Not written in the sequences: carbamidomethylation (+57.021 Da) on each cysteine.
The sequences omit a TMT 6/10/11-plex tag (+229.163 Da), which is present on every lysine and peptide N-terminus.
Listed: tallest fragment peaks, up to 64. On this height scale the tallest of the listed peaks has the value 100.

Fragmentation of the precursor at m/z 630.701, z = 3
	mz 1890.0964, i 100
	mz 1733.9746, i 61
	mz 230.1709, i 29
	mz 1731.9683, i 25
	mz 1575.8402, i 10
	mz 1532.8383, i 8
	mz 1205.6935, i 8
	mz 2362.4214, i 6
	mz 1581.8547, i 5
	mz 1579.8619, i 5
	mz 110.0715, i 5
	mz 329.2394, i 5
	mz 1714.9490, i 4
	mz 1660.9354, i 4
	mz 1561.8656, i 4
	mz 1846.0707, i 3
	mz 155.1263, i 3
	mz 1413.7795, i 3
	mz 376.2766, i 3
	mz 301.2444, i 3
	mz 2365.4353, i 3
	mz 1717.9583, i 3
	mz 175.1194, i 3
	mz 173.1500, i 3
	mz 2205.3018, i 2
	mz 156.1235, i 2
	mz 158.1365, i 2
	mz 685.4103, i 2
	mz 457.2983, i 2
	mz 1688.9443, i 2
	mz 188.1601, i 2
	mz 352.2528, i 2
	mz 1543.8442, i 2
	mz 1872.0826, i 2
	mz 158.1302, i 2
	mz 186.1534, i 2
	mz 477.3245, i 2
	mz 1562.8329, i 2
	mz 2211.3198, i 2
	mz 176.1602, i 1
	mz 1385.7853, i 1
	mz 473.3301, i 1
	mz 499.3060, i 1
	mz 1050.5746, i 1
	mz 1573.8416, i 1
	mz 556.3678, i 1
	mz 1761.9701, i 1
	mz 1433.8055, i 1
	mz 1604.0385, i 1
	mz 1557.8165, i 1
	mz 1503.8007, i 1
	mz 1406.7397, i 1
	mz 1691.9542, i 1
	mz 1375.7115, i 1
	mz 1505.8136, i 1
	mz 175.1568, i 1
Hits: unknown

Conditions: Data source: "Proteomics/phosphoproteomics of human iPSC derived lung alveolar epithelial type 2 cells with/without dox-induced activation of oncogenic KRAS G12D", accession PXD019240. The sample was taken from Homo sapiens. Conditions of this sample: strain: iPSC line with NKX2-1 GFP and SFTPC tdTomato reporters; material: iPSC-derived alveolar epithelial type 2 cells; genotype: doxycycline-inducible KRAS G12D in AAVS1; extract: whole proteome; tmt mix: doxycycline vs vehicle. Digestion of the proteins employed trypsin. Instrument: Q Exactive HF-X. Charge deconvolution was applied to those fragments whose charge was readable.